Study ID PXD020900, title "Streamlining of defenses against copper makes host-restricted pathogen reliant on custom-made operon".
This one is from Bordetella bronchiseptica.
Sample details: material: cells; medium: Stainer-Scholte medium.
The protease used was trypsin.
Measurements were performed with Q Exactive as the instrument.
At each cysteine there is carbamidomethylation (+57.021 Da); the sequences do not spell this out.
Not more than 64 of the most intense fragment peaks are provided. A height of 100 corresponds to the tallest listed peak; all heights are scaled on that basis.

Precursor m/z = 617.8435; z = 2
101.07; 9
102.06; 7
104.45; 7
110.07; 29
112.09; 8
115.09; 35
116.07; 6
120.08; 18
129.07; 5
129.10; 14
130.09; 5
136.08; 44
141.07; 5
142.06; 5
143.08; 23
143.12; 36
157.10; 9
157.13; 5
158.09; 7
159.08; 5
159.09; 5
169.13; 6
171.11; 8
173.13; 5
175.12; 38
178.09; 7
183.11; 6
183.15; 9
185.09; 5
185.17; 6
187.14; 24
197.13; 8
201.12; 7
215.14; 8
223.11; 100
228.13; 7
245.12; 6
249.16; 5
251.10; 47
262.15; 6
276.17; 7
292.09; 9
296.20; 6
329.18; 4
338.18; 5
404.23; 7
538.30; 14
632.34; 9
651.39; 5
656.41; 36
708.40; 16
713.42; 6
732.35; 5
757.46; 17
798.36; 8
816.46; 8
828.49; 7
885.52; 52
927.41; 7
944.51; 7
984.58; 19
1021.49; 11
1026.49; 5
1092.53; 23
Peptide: SYVGATPVVVSR (very strong)
Modified residues: none; Precursor error: +0.6 ppm; Bonds covered: 7 of 11; Protein: Rieske [2Fe-2S] domain protein (L490_0006, A0ABR4RAM8); Protein positions: 74-85; Taxon: Bordetella bronchiseptica; Observed mass: 1233.672 Da
Peaks accounted for: 175.12: y1 | 262.15: y2 | 656.41: y6 | 757.46: y7 | 828.49: y8 | 885.52: y9 | 984.58: y10 | 251.10: b2 | 158.09: y1-NH3 | 245.12: y2-NH3 | 223.11: a2 | 101.07: GA-CO internal | 129.07: GA internal | 129.10: VG-CO internal | 157.10: VG internal | 169.13: PV-CO internal | 197.13: PV internal | 228.13: VGA internal | 296.20: PVV internal | 329.18: VGAT internal | 112.09: imm. R-NH3 | 136.08: imm. Y